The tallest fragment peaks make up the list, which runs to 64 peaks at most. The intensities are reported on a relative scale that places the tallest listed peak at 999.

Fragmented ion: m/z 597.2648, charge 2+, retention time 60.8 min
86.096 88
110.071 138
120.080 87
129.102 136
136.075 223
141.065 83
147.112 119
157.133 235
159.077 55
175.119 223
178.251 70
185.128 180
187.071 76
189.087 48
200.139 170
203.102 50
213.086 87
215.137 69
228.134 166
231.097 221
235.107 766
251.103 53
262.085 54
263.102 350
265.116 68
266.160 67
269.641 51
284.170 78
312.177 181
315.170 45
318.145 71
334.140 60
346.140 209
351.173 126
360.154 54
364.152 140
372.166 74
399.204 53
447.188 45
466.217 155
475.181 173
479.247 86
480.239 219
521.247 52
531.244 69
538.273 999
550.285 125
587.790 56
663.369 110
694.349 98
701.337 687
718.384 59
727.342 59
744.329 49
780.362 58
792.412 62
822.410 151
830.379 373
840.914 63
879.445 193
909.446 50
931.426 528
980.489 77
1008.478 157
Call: DFTEYPEHR - confident, 99%
Mods: none
Theoretical neutral mass: 1192.5149 Da
Precursor error: +0.1 ppm
Matched intensity: 60%
Neutral mass: 1192.515 Da
Order not shown by the fragments: D1-F2, P6-E7
Fragment ions:
86.096 88 none
110.071 138 H immonium
120.080 87 F immonium
129.102 136 none
136.075 223 Y immonium
141.065 83 none
147.112 119 none
157.133 235 none
159.077 55 none
175.119 223 y1
178.251 70 none
185.128 180 none
187.071 76 none
189.087 48 none
200.139 170 none
203.102 50 internal-TE-CO
213.086 87 internal-TE-H2O
215.137 69 none
228.134 166 none
231.097 221 internal-TE
235.107 766 a2
251.103 53 none
262.085 54 none
263.102 350 b2
265.116 68 none
266.160 67 none
269.641 51 y4^2+
284.170 78 none
312.177 181 y2
315.170 45 none
318.145 71 none
334.140 60 none
346.140 209 b3-H2O
351.173 126 y5^2+
360.154 54 none
364.152 140 b3
372.166 74 none
399.204 53 none
447.188 45 none
466.217 155 y7^2+
475.181 173 b4-H2O
479.247 86 none
480.239 219 none
521.247 52 y4-NH3
531.244 69 y8-NH3^2+
538.273 999 y4
550.285 125 none
587.790 56 none
663.369 110 none
694.349 98 none
701.337 687 y5
718.384 59 none
727.342 59 none
744.329 49 none
780.362 58 none
792.412 62 none
822.410 151 none
830.379 373 y6
840.914 63 none
879.445 193 none
909.446 50 none
931.426 528 y7
980.489 77 none
1008.478 157 none

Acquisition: Experimental condition: organism: Saccharomyces cerevisiae. Enzymatic digestion was performed using trypsin. Ions fragmented via HCD.